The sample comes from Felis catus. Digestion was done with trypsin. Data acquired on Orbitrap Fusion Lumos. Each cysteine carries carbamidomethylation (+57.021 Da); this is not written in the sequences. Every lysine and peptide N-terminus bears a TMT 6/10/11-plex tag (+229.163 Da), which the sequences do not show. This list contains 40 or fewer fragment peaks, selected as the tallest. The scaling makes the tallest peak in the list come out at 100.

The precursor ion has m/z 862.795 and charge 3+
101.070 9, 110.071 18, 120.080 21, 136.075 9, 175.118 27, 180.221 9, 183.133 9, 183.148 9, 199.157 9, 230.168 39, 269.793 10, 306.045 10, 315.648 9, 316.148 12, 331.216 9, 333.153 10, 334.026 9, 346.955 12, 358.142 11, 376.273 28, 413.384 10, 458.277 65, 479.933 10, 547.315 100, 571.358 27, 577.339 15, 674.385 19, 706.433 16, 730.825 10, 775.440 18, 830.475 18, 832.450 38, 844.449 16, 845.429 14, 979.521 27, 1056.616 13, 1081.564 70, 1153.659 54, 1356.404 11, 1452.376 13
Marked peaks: 101.07 [immonium Q] | 120.08 [immonium F] | 175.12 [y1] | 230.17 [intact tag] | 331.22 [b1] | 333.15 [int. GFQ] | 674.39 [b4] | 775.44 [b5] | 832.45 [b6] | 979.52 [b7] | 1081.56 [y10]
Match: TETITGFQVDAIPANGQTPIQR
P(correct): 90%
Molecular formula: C110[13C]4H185N30[15N]O37 | Monoisotopic mass: 2585.3652 Da | Bond coverage: 7 of 21 | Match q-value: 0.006 | Taxon: Felis catus | Measured neutral mass: 2585.363 Da | Residues whose order the peaks leave open: E2-I4, Q8-I12, P13-Q21